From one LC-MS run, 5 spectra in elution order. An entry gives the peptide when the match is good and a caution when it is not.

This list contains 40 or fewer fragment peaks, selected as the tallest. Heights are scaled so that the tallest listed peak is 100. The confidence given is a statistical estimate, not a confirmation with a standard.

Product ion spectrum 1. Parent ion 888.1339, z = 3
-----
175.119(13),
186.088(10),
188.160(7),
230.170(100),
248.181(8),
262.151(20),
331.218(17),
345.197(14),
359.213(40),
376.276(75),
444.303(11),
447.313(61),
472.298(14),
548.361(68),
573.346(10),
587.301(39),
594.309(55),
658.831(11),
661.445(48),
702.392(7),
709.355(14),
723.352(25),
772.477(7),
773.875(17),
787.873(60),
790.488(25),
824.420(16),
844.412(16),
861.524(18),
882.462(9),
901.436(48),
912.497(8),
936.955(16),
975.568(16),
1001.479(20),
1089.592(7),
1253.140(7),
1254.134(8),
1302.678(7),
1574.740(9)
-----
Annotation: nothing assigned
Likeliest peptide: unidentified

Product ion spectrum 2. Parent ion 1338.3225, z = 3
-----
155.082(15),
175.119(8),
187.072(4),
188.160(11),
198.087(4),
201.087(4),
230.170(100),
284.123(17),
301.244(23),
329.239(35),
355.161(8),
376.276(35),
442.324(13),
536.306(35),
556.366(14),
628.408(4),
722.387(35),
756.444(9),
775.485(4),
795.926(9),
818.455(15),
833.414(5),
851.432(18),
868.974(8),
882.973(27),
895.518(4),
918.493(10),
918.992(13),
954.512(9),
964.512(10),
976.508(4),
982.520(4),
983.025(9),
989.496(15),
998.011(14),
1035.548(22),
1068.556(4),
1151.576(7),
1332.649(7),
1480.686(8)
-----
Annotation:
  376.28 y1 +K[+229.1629]
  536.31 y2 +C[+57.0215]
  722.39 y3 +W
  851.43 y4 +E
  964.51 y5 +L
  1035.55 y6 +A
  329.24 b1 +[+229.1629]-V
  442.32 b2 +L
  556.37 b3 +N
  756.44 b5 +AE
  818.46 b15^2
  882.97 b16^2 +E
  918.49 b17^2 +A
  982.52 b19^2 +AG
  833.41 y4-H2O
  895.52 b6-NH3
  301.24 a1
  155.08 int(GP)
  187.07 int(GE)
  201.09 int(AE)
  284.12 int(PGE)
  355.16 int(PGEA)
  230.17 cleaved tag
  918.99 b17^2 iso1
  983.03 b19^2 iso1
Likeliest peptide: [+229.1629]-VLNAERPLAGAAGGEEAAGGGGGGPGEAEEDALEWC[+57.0215]K[+229.1629] at M+2
Estimated confidence: strong
Modified residues: a TMT 6/10/11-plex tag on the N-terminus, carbamidomethylation on C36 and a TMT 6/10/11-plex tag on K37; Calculated monoisotopic mass: 4009.9482 Da; Organism: Mus musculus

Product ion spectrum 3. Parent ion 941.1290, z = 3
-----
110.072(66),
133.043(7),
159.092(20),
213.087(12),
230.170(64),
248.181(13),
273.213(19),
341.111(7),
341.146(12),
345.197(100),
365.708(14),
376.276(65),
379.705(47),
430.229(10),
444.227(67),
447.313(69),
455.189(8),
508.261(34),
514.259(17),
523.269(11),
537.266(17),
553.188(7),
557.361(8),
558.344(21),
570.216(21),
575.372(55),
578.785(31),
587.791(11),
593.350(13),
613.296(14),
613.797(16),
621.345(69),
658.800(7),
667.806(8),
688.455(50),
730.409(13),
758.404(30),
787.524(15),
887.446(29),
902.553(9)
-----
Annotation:
  376.28 y1 +K[+229.1629]
  447.31 y2 +A
  575.37 y3 +Q
  688.46 y4 +I
  787.52 y5 +V
  902.55 y6 +D
  345.20 b1 +[+229.1629]-N[+0.9840]
  508.26 b2 +Y
  621.35 b3 +L
  758.40 b4 +H
  379.71 b4^2
  887.45 b5 +E
  444.23 b5^2
  537.27 b6^2 +W
  587.79 b7^2 +T
  667.81 b8^2 +C[+57.0215]
  557.36 y3-H2O
  558.34 y3-NH3
  578.79 b7-H2O^2
  658.80 b8-H2O^2
  593.35 a3
  730.41 a4
  213.09 int(PD)
  341.15 int(PDQ)
  455.19 int(PDQN)
  570.22 int(PDQND)
  110.07 immonium H
  133.04 immonium C(cam)
  159.09 immonium W
  230.17 cleaved tag
Likeliest peptide: [+229.1629]-N[+0.9840]YLHEWTC[+57.0215]MPDQNDVIQAK[+229.1629]
Estimated confidence: very strong
Modified residues: a TMT 6/10/11-plex tag on the N-terminus, deamidation on N1, carbamidomethylation on C8 and a TMT 6/10/11-plex tag on K19; Calculated monoisotopic mass: 2820.3617 Da; Organism: Mus musculus

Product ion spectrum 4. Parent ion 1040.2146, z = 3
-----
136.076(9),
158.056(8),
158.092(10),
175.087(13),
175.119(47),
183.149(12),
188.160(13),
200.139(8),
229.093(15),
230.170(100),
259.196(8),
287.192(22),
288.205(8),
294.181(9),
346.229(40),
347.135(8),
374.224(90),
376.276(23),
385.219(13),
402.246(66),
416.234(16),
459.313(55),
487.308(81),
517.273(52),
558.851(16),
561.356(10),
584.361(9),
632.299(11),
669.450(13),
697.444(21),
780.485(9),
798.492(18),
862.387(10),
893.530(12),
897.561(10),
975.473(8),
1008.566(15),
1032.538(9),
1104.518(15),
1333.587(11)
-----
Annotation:
  175.12 y1 +R
  288.21 y2 +I
  402.25 y3 +N
  517.27 y4 +D
  632.30 y5 +D
  862.39 y7 +TE
  975.47 y8 +I
  1104.52 y9 +E
  1333.59 y11 +ND
  287.19 b1 +[+229.1629]-G
  374.22 b2 +S
  487.31 b3 +L
  584.36 b4 +P
  697.44 b5 +I
  798.49 b6 +T
  897.56 b7 +V
  893.53 b12^2
  158.09 y1-NH3
  385.22 y3-NH3
  780.49 b6-H2O
  259.20 a1
  346.23 a2
  459.31 a3
  669.45 a5
  230.17 cleaved tag
Likeliest peptide: [+229.1629]-GSLPITVTW[+15.9949]LK[+229.1629]DNDEITEDDNIR
Estimated confidence: moderate

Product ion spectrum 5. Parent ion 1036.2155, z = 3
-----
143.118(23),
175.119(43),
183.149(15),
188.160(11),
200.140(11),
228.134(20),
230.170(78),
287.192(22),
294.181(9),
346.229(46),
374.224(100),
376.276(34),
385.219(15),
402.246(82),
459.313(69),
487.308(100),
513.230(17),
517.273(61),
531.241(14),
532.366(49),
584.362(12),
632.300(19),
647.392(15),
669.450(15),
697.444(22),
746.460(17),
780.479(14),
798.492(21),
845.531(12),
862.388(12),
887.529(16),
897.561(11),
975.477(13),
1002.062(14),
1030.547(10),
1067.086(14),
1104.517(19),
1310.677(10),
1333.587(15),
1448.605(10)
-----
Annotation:
  175.12 y1 +R
  402.25 y3 +NI
  517.27 y4 +D
  632.30 y5 +D
  862.39 y7 +TE
  975.48 y8 +I
  1104.52 y9 +E
  1333.59 y11 +ND
  1448.61 y12 +D
  1310.68 y20^2
  287.19 b1 +[+229.1629]-G
  374.22 b2 +S
  487.31 b3 +L
  584.36 b4 +P
  697.44 b5 +I
  798.49 b6 +T
  897.56 b7 +V
  887.53 b12^2
  1002.06 b14^2 +ND
  385.22 y3-NH3
  780.48 b6-H2O
  346.23 a2
  459.31 a3
  669.45 a5
  1030.55 p-NH3^3
  200.14 int(NI-CO)
  228.13 int(NI)
  230.17 cleaved tag
Likeliest peptide: [+229.1629]-GSLPITVTW[+3.9949]LK[+229.1629]DNDEITEDDNIR
Estimated confidence: strong
Modified residues: a TMT 6/10/11-plex tag on the N-terminus, oxidation to kynurenine on W9 and a TMT 6/10/11-plex tag on K11; Calculated monoisotopic mass: 3105.6236 Da; Organism: Mus musculus

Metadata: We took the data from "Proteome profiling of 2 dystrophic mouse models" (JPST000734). This one is from Mus musculus. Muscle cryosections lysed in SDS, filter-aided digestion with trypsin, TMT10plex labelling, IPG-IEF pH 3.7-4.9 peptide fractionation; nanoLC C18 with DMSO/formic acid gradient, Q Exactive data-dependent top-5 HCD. Enzyme used for proteolysis: trypsin. The spectra come from Q Exactive, and fragmentation was by HCD.